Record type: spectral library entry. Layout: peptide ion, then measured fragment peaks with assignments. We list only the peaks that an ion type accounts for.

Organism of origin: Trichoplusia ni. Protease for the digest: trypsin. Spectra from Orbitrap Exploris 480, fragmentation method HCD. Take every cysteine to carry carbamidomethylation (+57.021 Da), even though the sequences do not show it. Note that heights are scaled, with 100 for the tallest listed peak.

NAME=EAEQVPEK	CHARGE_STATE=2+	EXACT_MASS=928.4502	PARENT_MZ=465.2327
ProductMz, Int., Ion
129.102, 16, y1-H2O
130.086, 10, y1-NH3
147.113, 21, y1
173.092, 18, a2
183.076, 28, b2-H2O
197.128, 2, internal VP
199.108, 6, internal PE-CO
201.086, 8, b2
227.103, 18, internal PE
240.098, 19, internal EQ-H2O
258.108, 12, internal EQ
258.145, 8, y2-H2O
276.156, 8, y2
291.666, 2, y5-H2O^2
312.119, 16, b3-H2O
329.145, 11, internal AEQ
355.198, 4, y3-H2O
373.208, 100, y3
440.177, 11, b4-H2O
472.277, 21, y4
582.328, 3, y5-H2O
583.308, 10, y5-NH3
600.334, 9, y5
711.370, 6, y6-H2O
729.380, 12, y6
800.421, 4, y7
$$$$
Certainty: high